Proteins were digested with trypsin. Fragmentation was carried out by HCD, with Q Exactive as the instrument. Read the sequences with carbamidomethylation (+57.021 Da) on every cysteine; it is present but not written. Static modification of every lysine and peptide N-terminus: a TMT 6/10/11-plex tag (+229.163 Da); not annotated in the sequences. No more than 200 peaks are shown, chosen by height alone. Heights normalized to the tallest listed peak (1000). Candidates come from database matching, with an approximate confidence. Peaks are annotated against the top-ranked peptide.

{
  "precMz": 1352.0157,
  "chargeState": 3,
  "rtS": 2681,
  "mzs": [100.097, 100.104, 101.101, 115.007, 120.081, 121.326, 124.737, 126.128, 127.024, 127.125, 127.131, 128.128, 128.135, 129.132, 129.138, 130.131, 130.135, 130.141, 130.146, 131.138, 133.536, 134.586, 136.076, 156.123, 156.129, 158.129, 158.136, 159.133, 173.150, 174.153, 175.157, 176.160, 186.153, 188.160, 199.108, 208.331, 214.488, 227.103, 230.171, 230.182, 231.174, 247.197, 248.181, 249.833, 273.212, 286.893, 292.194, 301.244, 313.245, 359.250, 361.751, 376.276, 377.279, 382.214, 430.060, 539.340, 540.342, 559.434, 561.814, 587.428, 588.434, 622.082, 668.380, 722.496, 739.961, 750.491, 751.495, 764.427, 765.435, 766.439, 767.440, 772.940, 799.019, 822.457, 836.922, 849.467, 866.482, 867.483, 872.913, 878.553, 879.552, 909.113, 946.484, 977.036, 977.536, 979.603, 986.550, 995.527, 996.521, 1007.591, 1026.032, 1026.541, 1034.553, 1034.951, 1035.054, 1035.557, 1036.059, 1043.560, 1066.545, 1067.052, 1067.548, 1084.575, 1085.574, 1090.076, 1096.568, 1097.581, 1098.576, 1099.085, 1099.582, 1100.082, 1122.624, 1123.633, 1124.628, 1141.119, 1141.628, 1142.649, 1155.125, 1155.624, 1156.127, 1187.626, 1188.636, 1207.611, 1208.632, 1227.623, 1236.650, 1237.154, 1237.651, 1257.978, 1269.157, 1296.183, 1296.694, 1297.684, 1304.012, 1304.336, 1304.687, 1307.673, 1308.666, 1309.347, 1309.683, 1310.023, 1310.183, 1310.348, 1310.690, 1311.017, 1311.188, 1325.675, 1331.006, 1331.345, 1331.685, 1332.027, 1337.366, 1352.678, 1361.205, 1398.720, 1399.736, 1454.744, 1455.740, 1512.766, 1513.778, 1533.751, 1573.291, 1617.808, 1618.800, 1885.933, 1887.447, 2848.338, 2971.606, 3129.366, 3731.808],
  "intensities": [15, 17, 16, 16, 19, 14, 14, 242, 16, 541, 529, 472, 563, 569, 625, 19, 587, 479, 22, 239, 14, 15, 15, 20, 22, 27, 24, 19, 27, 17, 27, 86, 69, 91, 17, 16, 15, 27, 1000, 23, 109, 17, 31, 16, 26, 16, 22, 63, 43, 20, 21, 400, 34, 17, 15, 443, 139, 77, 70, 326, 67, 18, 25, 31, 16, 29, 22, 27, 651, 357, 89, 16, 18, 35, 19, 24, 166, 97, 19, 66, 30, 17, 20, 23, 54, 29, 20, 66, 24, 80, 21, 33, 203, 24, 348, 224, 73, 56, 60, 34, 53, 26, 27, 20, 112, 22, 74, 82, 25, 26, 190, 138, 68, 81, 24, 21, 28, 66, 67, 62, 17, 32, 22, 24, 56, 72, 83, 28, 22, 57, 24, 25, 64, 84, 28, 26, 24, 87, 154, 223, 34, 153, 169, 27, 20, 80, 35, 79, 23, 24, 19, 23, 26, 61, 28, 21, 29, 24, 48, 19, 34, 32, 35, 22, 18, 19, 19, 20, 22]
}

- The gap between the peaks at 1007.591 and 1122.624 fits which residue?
  Subtraction gives 115.033, which matches the residue mass of aspartate (D) (115.027).

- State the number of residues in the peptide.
  24 residues long.

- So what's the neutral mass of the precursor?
  First m/z − 1.00728, then × 3: 4053.025 Da.

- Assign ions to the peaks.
  * 376.276 = y1+ +K
* 539.340 = y2+ +Y
* 668.380 = y3+ +E
* 765.435 = y4+ +P
* 866.482 = y5+ +T
* 995.527 = y6+ +E
* 1096.568 = y7+ +T
* 587.428 = b1+ +K
* 750.491 = b2+ +Y
* 878.553 = b3+ +Q
* 1007.591 = b4+ +E
* 1122.624 = b5+ +D
* 561.814 = b5++
* 1398.720 = b7+ +FE
* 1512.766 = b8+ +N
* 1066.545 = b11++ +M(ox)KD
* 359.250 = y1-NH3+
* 849.467 = y5-NH3+
* 1207.611 = y8-NH3+
* 1307.673 = y9-CH4SO+
* 1454.744 = y10-CH4SO+
* 1617.808 = y11-CH4SO+
* 559.434 = a1+
* 722.496 = a2+
* 979.603 = a4+
* 199.108 = int TP
* 227.103 = int PE
* 120.081 = Imm-F
* 136.076 = Imm-Y
* 230.171 = intact tag
* 126.128 = reporter
* 127.125 = reporter
* 127.131 = reporter
* 128.128 = reporter
* 128.135 = reporter
* 129.132 = reporter
* 129.138 = reporter
* 130.131 = reporter
* 130.135 = reporter
* 130.141 = reporter
* 130.146 = reporter
* 131.138 = reporter
* 231.174 = intact tag iso1
* 377.279 = y1+ iso1
* 540.342 = y2+ iso1
* 588.434 = b1+ iso1
* 751.495 = b2+ iso1
* 766.439 = y4+ iso1
* 767.440 = y4+ iso2
* 867.483 = y5+ iso1
* 879.552 = b3+ iso1
* 996.521 = y6+ iso1
* 1067.052 = b11++ iso1
* 1067.548 = b11++ iso2
* 1097.581 = y7+ iso1
* 1123.633 = b5+ iso1
* 1124.628 = b5+ iso2
* 1308.666 = y9-CH4SO+ iso1
* 1455.740 = y10-CH4SO+ iso1
* 1618.800 = y11-CH4SO+ iso1

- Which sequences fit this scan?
  KYQEDFENM(ox)KDQIYFM(ox)QTETPEYK - confident, 99%